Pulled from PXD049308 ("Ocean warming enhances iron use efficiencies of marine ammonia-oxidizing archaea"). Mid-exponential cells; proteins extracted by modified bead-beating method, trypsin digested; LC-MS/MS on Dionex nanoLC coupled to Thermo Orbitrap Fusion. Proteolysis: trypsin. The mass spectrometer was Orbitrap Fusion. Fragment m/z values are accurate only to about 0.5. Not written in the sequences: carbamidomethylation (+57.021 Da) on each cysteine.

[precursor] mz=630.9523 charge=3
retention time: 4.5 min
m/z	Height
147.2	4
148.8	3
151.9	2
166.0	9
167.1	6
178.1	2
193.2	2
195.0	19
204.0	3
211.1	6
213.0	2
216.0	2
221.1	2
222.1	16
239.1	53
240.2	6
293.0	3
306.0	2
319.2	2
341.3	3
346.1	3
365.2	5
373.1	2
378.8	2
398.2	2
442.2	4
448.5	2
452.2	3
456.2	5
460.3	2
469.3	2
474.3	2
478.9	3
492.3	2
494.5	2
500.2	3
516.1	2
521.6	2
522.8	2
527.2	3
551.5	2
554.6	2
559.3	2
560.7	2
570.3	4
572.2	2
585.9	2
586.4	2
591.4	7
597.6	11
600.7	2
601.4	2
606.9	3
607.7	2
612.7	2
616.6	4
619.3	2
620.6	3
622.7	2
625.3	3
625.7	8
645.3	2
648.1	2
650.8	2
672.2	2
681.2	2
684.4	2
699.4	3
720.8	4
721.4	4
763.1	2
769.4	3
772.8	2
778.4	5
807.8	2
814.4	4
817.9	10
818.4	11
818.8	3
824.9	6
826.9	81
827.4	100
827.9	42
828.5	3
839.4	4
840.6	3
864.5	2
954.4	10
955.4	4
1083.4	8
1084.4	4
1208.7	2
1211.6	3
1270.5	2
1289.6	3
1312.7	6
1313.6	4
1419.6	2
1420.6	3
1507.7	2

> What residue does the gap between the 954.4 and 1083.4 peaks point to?
The two peaks differ by 129.0; this matches glutamate (E), residue mass 129.0.

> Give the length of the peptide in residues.
It contains 16 residues.

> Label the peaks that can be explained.
147.2,y1
211.1,a2
222.1,b2-NH3
239.1,b2
365.2,y3
570.3,b10^2
597.6,y15^3 or y10-H2O^2
699.4,b12^2
720.8,y12^2
778.4,y13^2
817.9,y14-H2O^2
826.9,y14^2
839.4,y7
840.6,y7 M+1
954.4,y8
955.4,y8 M+1
1083.4,y9
1084.4,y9 M+1
1211.6,y10
1312.7,y11
1313.6,y11 M+1

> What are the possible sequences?
THPDKTKEDSEEEMSK
How sure: 0.99

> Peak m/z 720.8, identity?
m/z 720.8: y12^2, the last 12 residues (KTKEDSEEEMSK), charge 2+.

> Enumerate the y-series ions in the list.
y1, y3, y7, y8, y9, y10, y11, y12, y13 and y14.

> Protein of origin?
Heat shock protein DnaJ domain protein (Nmar_0737, A9A4E4), residues 144 to 159.

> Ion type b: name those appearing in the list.
b2, b10 and b12.